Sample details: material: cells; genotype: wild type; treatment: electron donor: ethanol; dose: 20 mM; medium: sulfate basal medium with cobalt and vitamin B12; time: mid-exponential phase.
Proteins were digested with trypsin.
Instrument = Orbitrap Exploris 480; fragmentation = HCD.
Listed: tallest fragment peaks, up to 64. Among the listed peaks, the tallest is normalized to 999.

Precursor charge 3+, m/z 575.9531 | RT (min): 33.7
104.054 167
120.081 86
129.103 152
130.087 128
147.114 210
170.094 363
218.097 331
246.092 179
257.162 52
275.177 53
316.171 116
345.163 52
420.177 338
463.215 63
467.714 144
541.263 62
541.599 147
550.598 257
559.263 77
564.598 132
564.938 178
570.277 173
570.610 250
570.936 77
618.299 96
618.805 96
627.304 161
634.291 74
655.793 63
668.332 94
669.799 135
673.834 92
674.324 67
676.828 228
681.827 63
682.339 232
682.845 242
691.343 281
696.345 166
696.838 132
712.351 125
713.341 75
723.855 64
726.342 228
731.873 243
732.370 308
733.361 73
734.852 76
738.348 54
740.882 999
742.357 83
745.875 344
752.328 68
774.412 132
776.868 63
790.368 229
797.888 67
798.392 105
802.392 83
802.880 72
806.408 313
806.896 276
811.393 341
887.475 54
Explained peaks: 147.114 y1 +K, 275.177 y2 +Q, 774.412 y6, 627.304 y10^2, 691.343 y11^2 +Q, 740.882 y12^2 +V, 806.408 y13^2 +M, 246.092 b2 +NM, 345.163 b3 +V, 420.177 b7^2, 634.291 b10^2 +LWE, 669.799 b11^2 +A, 726.342 b12^2 +L, 790.368 b13^2 +Q, 129.103 y1-H2O, 130.087 y1-NH3, 257.162 y2-H2O, 618.299 y10-H2O^2, 618.805 y10-NH3^2, 682.339 y11-H2O^2, 682.845 y11-NH3^2, 731.873 y12-H2O^2, 732.370 y12-NH3^2, 797.888 y13-NH3^2, 467.714 b8-H2O^2, 218.097 a2, 570.277 precursor-NH3^3, 104.054 imm. M, 570.610 precursor-NH3^3 M+1, 798.392 y13-NH3^2 M+1
Sequence: NMVQAEKLWEALQK plus a calcium ion in place of two protons (+37.947 Da), site not determined
Certainty: strong, 90%
Alternatives: none found
Observed mass: 1724.837 Da